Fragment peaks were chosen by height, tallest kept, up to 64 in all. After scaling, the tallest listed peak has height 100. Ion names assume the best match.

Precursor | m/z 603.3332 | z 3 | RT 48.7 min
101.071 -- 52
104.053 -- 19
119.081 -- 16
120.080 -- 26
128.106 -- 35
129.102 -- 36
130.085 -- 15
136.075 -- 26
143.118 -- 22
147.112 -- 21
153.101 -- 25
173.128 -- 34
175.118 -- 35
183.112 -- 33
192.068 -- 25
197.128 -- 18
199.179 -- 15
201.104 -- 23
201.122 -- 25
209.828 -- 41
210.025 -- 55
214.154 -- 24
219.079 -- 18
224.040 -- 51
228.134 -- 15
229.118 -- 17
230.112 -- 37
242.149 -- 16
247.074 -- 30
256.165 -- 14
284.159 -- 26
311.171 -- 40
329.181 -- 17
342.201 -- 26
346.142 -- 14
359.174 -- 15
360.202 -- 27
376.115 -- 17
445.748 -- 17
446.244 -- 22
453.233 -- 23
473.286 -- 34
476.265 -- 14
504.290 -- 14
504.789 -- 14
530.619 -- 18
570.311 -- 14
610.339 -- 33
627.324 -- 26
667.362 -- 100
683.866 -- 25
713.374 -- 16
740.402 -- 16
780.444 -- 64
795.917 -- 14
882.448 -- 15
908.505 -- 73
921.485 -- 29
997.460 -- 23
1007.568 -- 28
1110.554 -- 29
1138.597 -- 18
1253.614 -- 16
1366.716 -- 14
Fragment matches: 175.118 -> y1 +R; 360.202 -> y3 +AN; 473.286 -> y4 +L; 610.339 -> y5 +H; 667.362 -> y6 +G; 780.444 -> y7 +L; 908.505 -> y8 +Q; 1007.568 -> y9 +V; 504.290 -> y9^2; 1138.597 -> y10 +M; 627.324 -> y11^2 +D; 1366.716 -> y12 +L; 683.866 -> y12^2; 740.402 -> y13^2 +L; 570.311 -> y15^3 +TQ; 201.122 -> b2 +VT; 329.181 -> b3 +Q; 446.244 -> y8-NH3^2; 795.917 -> y14-NH3^2; 183.112 -> b2-H2O; 311.171 -> b3-H2O; 173.128 -> a2; 214.154 -> internal QL-CO; 219.079 -> internal DM-CO; 228.134 -> internal VQ; 229.118 -> internal LD; 230.112 -> internal TQ; 242.149 -> internal QL; 247.074 -> internal DM; 342.201 -> internal LLD; 346.142 -> internal DMV; 359.174 -> internal MVQ; 101.071 -> imm. Q; 104.053 -> imm. M; 504.789 -> y9^2+i
What it could be:
1. VTQLLDMVQLGHLANR | 0.99
Modifications: none; Monoisotopic mass: 1806.9774 Da; Error: +0.2 ppm; Intensity explained: 59%; Cleavages seen: 14 of 15; Neutral mass: 1806.978 Da

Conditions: Digestion of the proteins employed trypsin. Recorded on Q Exactive HF.